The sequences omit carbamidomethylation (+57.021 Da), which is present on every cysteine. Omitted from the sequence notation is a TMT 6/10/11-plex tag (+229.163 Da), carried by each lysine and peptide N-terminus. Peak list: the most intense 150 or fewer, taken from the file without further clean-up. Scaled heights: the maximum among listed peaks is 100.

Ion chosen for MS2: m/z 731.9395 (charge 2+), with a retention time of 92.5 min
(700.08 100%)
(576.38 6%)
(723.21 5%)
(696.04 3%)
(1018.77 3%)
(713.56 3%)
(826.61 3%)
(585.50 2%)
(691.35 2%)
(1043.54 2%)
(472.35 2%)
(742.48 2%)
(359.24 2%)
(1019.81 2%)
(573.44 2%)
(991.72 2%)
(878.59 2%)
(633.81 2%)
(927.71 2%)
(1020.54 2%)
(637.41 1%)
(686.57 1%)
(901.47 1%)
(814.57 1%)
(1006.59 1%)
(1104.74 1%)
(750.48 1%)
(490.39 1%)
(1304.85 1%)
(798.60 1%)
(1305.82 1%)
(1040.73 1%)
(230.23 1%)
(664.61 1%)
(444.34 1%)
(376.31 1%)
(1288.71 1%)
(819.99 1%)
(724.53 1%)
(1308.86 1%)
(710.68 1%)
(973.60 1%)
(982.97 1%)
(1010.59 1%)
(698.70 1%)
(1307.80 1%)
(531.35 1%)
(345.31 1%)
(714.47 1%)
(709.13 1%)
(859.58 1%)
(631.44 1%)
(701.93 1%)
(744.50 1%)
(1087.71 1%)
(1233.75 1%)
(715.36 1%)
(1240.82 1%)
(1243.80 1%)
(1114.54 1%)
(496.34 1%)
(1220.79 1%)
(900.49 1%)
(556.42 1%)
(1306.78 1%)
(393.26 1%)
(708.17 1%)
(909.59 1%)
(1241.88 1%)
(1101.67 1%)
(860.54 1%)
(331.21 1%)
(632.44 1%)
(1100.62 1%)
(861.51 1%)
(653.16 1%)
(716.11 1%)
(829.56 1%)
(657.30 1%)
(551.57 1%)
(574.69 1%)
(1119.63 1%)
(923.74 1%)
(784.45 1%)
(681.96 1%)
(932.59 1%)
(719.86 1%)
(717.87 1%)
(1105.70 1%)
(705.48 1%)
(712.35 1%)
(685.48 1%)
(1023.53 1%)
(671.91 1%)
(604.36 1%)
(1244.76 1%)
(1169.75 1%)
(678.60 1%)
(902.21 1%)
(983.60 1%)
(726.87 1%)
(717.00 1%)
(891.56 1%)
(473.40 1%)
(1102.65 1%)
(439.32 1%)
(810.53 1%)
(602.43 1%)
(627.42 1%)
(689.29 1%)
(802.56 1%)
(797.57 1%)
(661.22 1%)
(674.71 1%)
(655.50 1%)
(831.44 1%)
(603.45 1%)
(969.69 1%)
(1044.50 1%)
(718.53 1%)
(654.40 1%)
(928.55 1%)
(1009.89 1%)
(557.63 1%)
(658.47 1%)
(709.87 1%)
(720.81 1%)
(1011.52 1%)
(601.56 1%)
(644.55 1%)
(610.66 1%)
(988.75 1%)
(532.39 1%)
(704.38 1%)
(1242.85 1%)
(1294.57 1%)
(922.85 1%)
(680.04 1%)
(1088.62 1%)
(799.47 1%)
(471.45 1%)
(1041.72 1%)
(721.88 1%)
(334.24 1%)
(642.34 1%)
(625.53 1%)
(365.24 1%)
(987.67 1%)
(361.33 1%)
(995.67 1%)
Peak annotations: 585.50 -> b3 | 713.56 -> b4 | 826.61 -> b5 | 723.21 -> parent-H2O 2+ | 714.47 -> b4 13C
Candidates, best first:
  EILQIM[Oxidation]NK (strong)
Molecular formula: C59[13C]8H117N13[15N]2O18S
Calculated mass: 1461.8631 Da
Precursor error: +0.9 ppm
Protein match: Polyribonucleotide nucleotidyltransferase 1, mitochondrial (PNPT1, Q8TCS8)
Order not fixed by the main ion series: E1-L3, M6-K8

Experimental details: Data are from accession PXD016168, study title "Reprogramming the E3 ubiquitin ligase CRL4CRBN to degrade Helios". Organism(s): Homo sapiens. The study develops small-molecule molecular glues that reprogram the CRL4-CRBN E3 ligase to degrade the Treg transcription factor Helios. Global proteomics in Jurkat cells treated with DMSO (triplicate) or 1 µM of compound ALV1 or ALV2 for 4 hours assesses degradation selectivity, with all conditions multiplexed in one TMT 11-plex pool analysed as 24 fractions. Recorded for this sample: run type: fraction series; strain: Jurkat; material: cells; health: T-cell acute lymphoblastic leukemia cell line; time: 4 hours; tmt channels: vehicle (DMSO) x3, ALV1 1 µM, ALV2 1 µM; fraction: 12. For digestion, trypsin was used. MS/MS on Orbitrap Fusion Lumos, fragmentation by CID. Low-resolution MS/MS; allow 0.5 m/z on fragment masses.